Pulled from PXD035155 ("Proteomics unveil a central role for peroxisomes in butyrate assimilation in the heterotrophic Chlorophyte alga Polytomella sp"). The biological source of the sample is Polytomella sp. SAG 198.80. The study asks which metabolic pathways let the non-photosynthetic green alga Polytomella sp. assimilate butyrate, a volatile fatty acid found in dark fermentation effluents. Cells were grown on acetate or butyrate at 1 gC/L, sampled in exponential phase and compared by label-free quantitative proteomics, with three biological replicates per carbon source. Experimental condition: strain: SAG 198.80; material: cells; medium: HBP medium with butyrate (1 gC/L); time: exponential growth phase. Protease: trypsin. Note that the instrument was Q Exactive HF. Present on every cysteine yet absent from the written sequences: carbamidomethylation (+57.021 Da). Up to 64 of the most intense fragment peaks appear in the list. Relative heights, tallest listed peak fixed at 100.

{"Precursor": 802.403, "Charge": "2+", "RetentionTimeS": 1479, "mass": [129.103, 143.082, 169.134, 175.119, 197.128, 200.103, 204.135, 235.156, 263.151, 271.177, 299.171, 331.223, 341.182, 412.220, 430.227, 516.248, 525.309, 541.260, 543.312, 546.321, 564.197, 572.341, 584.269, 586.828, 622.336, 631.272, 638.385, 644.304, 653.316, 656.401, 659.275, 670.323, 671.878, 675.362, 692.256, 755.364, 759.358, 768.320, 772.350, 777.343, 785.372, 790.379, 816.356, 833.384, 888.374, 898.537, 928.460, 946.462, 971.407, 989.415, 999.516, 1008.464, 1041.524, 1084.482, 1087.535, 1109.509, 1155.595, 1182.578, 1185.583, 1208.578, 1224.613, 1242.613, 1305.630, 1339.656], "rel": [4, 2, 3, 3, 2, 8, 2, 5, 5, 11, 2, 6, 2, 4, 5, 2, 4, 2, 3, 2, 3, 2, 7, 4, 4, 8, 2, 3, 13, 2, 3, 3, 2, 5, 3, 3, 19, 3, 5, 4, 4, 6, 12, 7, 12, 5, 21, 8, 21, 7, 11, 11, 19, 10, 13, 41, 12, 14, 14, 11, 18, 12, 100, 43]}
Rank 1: AAGVPVTW[Dioxidation]DEQTIGK - 0.90
Chemical formula: C70H110N18O25; Monoisotopic mass: 1602.7890 Da; Intensity explained: 39%; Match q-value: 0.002; Measured neutral mass: 1602.791 Da
Marked peaks: 1305.63 y11; 1109.51 y9; 653.32 y11++; 1008.46 y8; 1208.58 y10; 271.18 a4; 200.10 b3; 631.27 internal PVTW[Dioxidation]D; 790.38 y7; 675.36 y6; 129.10 y1-H2O; 644.30 y11-H2O++; 564.20 internal TW[Dioxidation]DE; 299.17 b4; 516.25 internal PVTW[Dioxidation]; 546.32 y5; 204.14 y2; 143.08 b2